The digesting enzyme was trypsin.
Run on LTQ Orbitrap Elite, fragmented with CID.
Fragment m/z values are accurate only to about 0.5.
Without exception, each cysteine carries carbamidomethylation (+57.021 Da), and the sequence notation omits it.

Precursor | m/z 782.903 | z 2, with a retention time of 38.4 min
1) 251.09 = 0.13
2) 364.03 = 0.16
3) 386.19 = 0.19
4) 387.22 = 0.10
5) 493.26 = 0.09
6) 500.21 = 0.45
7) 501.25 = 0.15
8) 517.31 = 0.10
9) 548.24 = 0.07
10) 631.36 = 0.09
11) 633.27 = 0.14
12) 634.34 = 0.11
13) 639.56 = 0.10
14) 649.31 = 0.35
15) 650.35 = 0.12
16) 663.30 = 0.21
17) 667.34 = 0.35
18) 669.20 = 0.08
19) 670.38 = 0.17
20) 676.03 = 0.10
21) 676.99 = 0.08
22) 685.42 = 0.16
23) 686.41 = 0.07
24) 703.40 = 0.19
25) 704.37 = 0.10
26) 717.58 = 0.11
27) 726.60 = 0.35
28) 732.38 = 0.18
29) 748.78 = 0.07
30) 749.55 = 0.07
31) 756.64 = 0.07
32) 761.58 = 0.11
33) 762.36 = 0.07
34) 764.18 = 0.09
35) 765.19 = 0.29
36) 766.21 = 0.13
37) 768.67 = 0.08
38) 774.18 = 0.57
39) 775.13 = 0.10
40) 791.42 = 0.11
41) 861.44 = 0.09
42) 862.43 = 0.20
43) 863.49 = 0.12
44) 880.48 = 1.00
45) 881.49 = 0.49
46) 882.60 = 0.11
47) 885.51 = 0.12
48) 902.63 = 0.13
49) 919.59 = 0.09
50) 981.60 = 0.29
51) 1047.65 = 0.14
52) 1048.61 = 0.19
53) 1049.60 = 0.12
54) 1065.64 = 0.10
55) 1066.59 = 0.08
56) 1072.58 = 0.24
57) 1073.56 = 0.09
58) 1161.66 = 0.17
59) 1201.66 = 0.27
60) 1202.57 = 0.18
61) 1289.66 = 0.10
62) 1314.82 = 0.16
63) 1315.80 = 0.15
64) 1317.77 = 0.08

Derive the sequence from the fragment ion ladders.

For precursor m/z 782.903 and charge 2+: neutral mass 1563.791 Da.

y series read C-terminus first; origin at water plus a proton (19.018):
y(n) 517.31: +498.29 = a gap, not read here
y(n) 703.40: +186.09 = a gap that fits W, or A + D, or E + G, or S + V (order open)
y(n) 902.63: +199.23 = a gap that fits A + K/Q (order open)
y(n) 1072.58: +169.95 = a gap that fits A + V, or G + L/I (order open)
y(n) 1201.66: +129.08 = E
y(n) 1314.82: +113.16 = L/I
Interval from the last y ion to the full peptide (MH+): 249.98 = a gap that fits H + L/I, or S + Y (order open)

Take a proton (1.007) as the start and read the b series from the N-terminus:
b2 251.09: +250.08 = a gap that fits H + L/I, or S + Y (order open)
b3 364.03: +112.94 = L/I
b4 493.26: +129.23 = E
b(n) 663.30: +170.04 = a gap that fits A + V, or G + L/I (order open)
b(n) 791.42: +128.12 = K/Q
b(n) 862.43: +71.01 = A
b(n) 919.59: +57.16 = G
b(n) 1048.61: +129.02 = E
b(n) 1161.66: +113.05 = L/I
b(n) 1289.66: +128.00 = K/Q
The whole peptide (MH+ - H2O) lies 257.13 above the last b ion, matching a gap that fits A + W, or C(+57.02) + P, or E + K/Q, or R + T (order open)

Sequence with mass gaps: [gap 250.08]LE[gap 170.04](K/Q)AGEL(K/Q)[gap 257.13]. L is written for L/I.

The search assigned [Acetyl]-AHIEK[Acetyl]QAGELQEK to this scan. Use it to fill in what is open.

- [Acetyl]-AH: calculated 250.107, observed 250.08
- K[Acetyl]: calculated 170.106, observed 170.04
- EK: calculated 257.138, observed 257.13
Calculated mass 1563.789 Da; observed 1563.791 Da.

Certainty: 99%
Labelled peaks: y4 at 517.31; y6 at 703.40; y8 at 902.63; y9 at 1072.58; y10 at 1201.66; y11 at 1314.82; y12^2+ at 726.60; b2 at 251.09; b3 at 364.03; b4 at 493.26; b5 at 663.30; b6 at 791.42; b7 at 862.43; b8 at 919.59; b9 at 1048.61; b10 at 1161.66; b11 at 1289.66; y3-H2O at 386.19; y4-NH3 at 500.21; y6-H2O at 685.42; y7-H2O at 756.64; y8-NH3 at 885.51; precursor-H2O^2+ at 774.18; y4-NH3 M+1 at 501.25; y6 M+1 at 704.37; b7 M+1 at 863.49; b9 M+1 at 1049.60; y9 M+1 at 1073.56; y10 M+1 at 1202.57; y11 M+1 at 1315.80